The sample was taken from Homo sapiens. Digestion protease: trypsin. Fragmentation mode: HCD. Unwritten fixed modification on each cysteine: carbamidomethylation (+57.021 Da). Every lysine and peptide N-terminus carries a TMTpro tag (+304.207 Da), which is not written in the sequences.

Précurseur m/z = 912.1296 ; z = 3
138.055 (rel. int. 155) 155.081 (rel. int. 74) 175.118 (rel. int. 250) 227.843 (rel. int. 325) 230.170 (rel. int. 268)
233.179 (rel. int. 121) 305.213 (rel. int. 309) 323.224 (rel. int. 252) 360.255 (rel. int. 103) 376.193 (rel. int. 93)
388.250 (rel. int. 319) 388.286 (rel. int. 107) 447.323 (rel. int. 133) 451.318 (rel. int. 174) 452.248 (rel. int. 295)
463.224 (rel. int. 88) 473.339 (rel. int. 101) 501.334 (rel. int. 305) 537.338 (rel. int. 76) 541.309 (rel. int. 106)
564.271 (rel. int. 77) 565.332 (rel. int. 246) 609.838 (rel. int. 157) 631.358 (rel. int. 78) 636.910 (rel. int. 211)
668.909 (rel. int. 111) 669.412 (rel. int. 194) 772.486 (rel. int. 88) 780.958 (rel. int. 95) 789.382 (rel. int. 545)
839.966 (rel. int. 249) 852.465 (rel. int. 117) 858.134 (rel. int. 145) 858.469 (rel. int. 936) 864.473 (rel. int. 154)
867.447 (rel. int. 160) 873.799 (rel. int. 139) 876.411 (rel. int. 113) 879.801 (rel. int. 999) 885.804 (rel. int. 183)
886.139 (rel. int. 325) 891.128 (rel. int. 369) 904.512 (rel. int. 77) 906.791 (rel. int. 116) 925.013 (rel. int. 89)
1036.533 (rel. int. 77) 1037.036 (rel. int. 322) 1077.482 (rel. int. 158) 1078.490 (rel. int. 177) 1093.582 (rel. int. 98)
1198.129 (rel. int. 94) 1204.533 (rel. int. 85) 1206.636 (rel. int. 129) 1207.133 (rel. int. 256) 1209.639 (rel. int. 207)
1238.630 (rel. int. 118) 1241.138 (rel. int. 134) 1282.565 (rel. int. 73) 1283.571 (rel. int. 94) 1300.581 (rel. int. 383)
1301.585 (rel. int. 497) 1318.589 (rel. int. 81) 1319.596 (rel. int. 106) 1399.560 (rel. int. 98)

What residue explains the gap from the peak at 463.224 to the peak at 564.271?
Here the gap is 101.047, a match for threonine (T) with its residue mass of 101.048.

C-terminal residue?
R, that is, arginine.

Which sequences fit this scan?
M(ox)IPLEKPGS(ph)GGSSPGATSGSGR (90%) or M(ox)IPLEKPGSGGS(ph)SPGATSGSGR (5%)

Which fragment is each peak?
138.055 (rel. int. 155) [none] 155.081 (rel. int. 74) [none] 175.118 (rel. int. 250) [y1] 227.843 (rel. int. 325) [none] 230.170 (rel. int. 268) [none]
233.179 (rel. int. 121) [none] 305.213 (rel. int. 309) [cleaved tag] 323.224 (rel. int. 252) [none] 360.255 (rel. int. 103) [none] 376.193 (rel. int. 93) [y4]
388.250 (rel. int. 319) [none] 388.286 (rel. int. 107) [none] 447.323 (rel. int. 133) [none] 451.318 (rel. int. 174) [none] 452.248 (rel. int. 295) [b1]
463.224 (rel. int. 88) [y5] 473.339 (rel. int. 101) [none] 501.334 (rel. int. 305) [b2-CH4SO] 537.338 (rel. int. 76) [a2] 541.309 (rel. int. 106) [none]
564.271 (rel. int. 77) [y6] 565.332 (rel. int. 246) [b2] 609.838 (rel. int. 157) [none] 631.358 (rel. int. 78) [none] 636.910 (rel. int. 211) [none]
668.909 (rel. int. 111) [b6^2] 669.412 (rel. int. 194) [none] 772.486 (rel. int. 88) [int PLEK] 780.958 (rel. int. 95) [none] 789.382 (rel. int. 545) [y9]
839.966 (rel. int. 249) [none] 852.465 (rel. int. 117) [none] 858.134 (rel. int. 145) [none] 858.469 (rel. int. 936) [none] 864.473 (rel. int. 154) [none]
867.447 (rel. int. 160) [none] 873.799 (rel. int. 139) [none] 876.411 (rel. int. 113) [y10] 879.801 (rel. int. 999) [none] 885.804 (rel. int. 183) [none]
886.139 (rel. int. 325) [none] 891.128 (rel. int. 369) [none] 904.512 (rel. int. 77) [b5] 906.791 (rel. int. 116) [none] 925.013 (rel. int. 89) [none]
1036.533 (rel. int. 77) [y20-H3PO4^2] 1037.036 (rel. int. 322) [none] 1077.482 (rel. int. 158) [y13] 1078.490 (rel. int. 177) [y13+i] 1093.582 (rel. int. 98) [none]
1198.129 (rel. int. 94) [none] 1204.533 (rel. int. 85) [none] 1206.636 (rel. int. 129) [none] 1207.133 (rel. int. 256) [none] 1209.639 (rel. int. 207) [none]
1238.630 (rel. int. 118) [none] 1241.138 (rel. int. 134) [none] 1282.565 (rel. int. 73) [none] 1283.571 (rel. int. 94) [none] 1300.581 (rel. int. 383) [y16-H3PO4]
1301.585 (rel. int. 497) [y16-H3PO4+i] 1318.589 (rel. int. 81) [none] 1319.596 (rel. int. 106) [none] 1399.560 (rel. int. 98) [none]

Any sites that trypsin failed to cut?
No missed sites.

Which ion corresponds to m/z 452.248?
m/z 452.248 corresponds to b1, i.e. the first residue (M), charge 1+.

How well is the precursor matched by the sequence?
We calculate m/z 912.1291, so the error is +0.6 ppm.

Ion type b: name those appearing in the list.
b1, b2, b5 and b6.